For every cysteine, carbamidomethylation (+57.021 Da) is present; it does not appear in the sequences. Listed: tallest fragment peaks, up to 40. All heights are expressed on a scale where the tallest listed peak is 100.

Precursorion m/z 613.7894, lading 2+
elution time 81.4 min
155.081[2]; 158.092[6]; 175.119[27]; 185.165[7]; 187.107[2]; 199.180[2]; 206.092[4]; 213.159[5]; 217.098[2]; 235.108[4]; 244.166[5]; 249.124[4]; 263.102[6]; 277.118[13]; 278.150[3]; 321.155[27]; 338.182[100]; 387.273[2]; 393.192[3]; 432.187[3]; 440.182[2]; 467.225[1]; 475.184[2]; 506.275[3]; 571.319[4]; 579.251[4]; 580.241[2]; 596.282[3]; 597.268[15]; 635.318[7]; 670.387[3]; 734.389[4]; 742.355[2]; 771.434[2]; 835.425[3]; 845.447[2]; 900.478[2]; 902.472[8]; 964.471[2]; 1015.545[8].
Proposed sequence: FDETVELAM[Oxidation]R
Match probability: 0.99
Modifications: oxidation on M9; Formula: C52H83N13O19S; Mass error: -0.5 ppm; Matched intensity: 25%; Protein match: Large ribosomal subunit protein uL1 (rplA, O67759); Location: 41-50; Organism: Aquifex aeolicus; Observed mass: 1225.564 Da; Order not shown by the fragments: F1-D2, E3-T4, A8-M9
What each peak is:
175.119,y(1)
393.192,y(3)
506.275,y(4)
635.318,y(5)
734.389,y(6)
964.471,y(8)
263.102,b(2)
158.092,y(1)-NH3
571.319,y(5)-CH4SO
670.387,y(6)-CH4SO
771.434,y(7)-CH4SO
900.478,y(8)-CH4SO
475.184,b(4)-H2O
235.108,a(2)

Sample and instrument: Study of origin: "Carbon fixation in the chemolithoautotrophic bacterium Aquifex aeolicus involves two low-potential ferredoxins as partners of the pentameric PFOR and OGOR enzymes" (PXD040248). Origin (species): Aquifex aeolicus. Sample conditions: strain: VF5; material: cells; medium: SME mineral medium with thiosulfate under H2/CO2; time: late exponential phase; extract: total protein extract (5% SDS), S-Trap digestion. The sample was digested using trypsin. Instrument and fragmentation method: Q Exactive, HCD.